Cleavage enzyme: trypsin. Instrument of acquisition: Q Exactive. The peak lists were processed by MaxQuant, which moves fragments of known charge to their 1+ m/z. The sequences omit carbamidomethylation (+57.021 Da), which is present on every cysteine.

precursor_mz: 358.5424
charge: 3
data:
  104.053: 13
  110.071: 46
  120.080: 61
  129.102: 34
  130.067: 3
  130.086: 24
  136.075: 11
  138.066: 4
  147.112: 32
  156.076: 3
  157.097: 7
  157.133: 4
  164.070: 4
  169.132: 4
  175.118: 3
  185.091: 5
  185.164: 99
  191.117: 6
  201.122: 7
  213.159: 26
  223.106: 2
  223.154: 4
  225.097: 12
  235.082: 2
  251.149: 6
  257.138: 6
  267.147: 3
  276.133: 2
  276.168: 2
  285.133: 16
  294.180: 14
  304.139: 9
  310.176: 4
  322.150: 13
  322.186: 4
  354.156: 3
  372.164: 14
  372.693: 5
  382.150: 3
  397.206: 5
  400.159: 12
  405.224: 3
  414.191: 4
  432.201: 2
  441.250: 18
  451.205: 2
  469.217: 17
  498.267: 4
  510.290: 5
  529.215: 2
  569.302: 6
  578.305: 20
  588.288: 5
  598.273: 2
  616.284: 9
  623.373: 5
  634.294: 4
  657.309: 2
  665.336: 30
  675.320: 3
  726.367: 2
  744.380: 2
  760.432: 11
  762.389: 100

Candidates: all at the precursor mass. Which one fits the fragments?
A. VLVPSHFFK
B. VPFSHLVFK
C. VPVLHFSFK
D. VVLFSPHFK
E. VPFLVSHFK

A; VLVPSHFFK. Matched b and y ions: 7 for A, 2 for B, 3 for C, 3 for D and 2 for E.

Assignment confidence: 0.99
Peak identities:
762.389  y(6)+
185.164  a(2)+
120.080  F immonium
110.071  H immonium
129.102  y(1)-H2O+
147.112  y(1)+
665.336  y(5)+
213.159  b(2)+
130.086  y(1)-NH3+
578.305  y(4)+
441.250  y(3)+
469.217  int PSHF
285.133  int HF
294.180  y(2)+
372.164  int SHF
322.150  int PSH
225.097  int SH
304.139  int PSH-H2O
616.284  int PSHFF
157.097  int PS-CO
257.138  int HF-CO
372.693  y(6)-H2O++
185.091  int PS
354.156  int SHF-H2O
432.201  int HFF
744.380  y(6)-H2O+
276.168  y(2)-H2O+